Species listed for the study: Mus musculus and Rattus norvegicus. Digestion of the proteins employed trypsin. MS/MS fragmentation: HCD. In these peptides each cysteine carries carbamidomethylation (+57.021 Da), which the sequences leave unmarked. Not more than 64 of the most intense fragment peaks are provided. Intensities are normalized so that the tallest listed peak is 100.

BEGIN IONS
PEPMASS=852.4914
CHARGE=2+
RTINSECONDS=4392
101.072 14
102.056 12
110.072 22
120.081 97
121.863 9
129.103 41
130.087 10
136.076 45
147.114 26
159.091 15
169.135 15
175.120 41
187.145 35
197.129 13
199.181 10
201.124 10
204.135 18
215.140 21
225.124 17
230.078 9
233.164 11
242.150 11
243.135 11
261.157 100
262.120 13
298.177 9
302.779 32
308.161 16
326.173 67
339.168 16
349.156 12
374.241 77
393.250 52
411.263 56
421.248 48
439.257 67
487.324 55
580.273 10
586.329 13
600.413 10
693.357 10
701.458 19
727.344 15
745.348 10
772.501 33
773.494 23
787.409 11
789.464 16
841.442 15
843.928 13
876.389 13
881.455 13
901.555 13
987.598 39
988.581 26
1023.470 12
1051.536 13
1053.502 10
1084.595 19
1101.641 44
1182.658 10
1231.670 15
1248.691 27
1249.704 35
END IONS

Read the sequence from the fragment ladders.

The precursor sits at m/z 852.4914 with charge 2+, so the neutral mass is 1702.968 Da.

Reading from the C-terminal end, the y series starts at water plus a proton (19.018):
y1 147.114: +128.096 = K
y2 204.135: +57.021 = G
y3 261.157: +57.022 = G
y4 374.241: +113.084 = L/I
y5 487.324: +113.083 = L/I
y6 600.413: +113.089 = L/I
y7 701.458: +101.045 = T
y8 772.501: +71.043 = A
y10 987.598: +215.097 = a gap that may be N + T, or Q + S (this step gives no order)
y11 1101.641: +114.043 = N
y12 1248.691: +147.050 = F
From the last y ion up to MH+: 455.28 = residues left unassigned

Sequence with mass gaps: {455.28}FN{215.097}ATLLLGGK. Any L could be I.

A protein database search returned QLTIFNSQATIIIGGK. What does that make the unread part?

455.28 Da is QLTI, whose residues add up to 455.274.
215.097 Da is SQ, whose residues add up to 215.091.
Total: 1702.962 Da calculated, 1702.968 Da from the precursor.

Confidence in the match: 99%
Explained peaks: a1 = 101.072 | Imm-F = 120.081 | y1-H2O = 129.103 | y1-NH3 = 130.087 | y1 = 147.114 | internal-LT-CO = 187.145 | internal-LT-H2O = 197.129 | y2 = 204.135 | internal-LT = 215.140 | b2-NH3 = 225.124 | b2 = 242.150 | y3 = 261.157 | internal-FN = 262.120 | b3-NH3 = 326.173 | y4 = 374.241 | b4-NH3 = 439.257 | y5 = 487.324 | b5-NH3 = 586.329 | y6 = 600.413 | y7 = 701.458 | y8 = 772.501 | b7-NH3 = 787.409 | y10 = 987.598 | y11-NH3 = 1084.595 | y11 = 1101.641 | y12-NH3 = 1231.670 | y12 = 1248.691 | y12 13C = 1249.704